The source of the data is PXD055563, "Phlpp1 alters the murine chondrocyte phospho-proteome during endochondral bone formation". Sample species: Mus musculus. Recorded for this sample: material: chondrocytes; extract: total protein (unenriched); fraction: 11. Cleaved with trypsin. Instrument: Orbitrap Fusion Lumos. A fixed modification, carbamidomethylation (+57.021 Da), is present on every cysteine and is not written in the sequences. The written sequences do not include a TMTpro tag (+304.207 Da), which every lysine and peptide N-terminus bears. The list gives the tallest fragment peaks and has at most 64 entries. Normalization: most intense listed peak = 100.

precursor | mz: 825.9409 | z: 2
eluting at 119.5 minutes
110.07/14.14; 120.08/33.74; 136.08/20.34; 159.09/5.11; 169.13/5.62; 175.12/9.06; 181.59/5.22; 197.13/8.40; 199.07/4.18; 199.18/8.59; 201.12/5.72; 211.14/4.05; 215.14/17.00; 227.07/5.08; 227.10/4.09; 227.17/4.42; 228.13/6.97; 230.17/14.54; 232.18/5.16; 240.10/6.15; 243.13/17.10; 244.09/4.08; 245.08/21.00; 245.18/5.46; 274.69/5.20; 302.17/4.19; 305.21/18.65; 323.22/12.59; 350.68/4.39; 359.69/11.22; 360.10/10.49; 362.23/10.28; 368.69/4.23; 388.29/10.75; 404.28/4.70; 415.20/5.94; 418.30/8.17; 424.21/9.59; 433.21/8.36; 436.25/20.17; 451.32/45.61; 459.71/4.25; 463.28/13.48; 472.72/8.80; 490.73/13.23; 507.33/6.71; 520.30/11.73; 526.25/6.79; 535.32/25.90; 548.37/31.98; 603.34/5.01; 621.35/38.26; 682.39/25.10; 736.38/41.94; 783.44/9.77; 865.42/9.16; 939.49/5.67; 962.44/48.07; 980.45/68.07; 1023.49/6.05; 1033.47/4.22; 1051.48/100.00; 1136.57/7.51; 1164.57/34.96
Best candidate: GTGTDEDALIEIL, almost certain, 99%
Modified residues: only the fixed ones | Calculated monoisotopic mass: 1649.8684 Da | Precursor error: -0.7 ppm | Share of listed intensity explained: 52% | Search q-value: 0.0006 | Source protein: Annexin A3 (Anxa3, O35639) | Position in protein: 105-117 | Species: Mus musculus | Neutral mass: 1649.867 Da | Residues the ladder does not order: I10-E11
Ions assigned:
- 215.14: internal IE-CO
- 227.07: internal DE-H2O
- 227.17: y2-H2O
- 243.13: internal IE
- 245.08: internal DE
- 245.18: y2
- 305.21: cleaved tag
- 360.10: internal DED
- 362.23: b1
- 463.28: b2
- 520.30: b3
- 603.34: b4-H2O
- 621.35: b4
- 736.38: b5
- 865.42: b6
- 962.44: b7-H2O
- 980.45: b7
- 1023.49: a8
- 1033.47: b8-H2O
- 1051.48: b8
- 1136.57: a9
- 1164.57: b9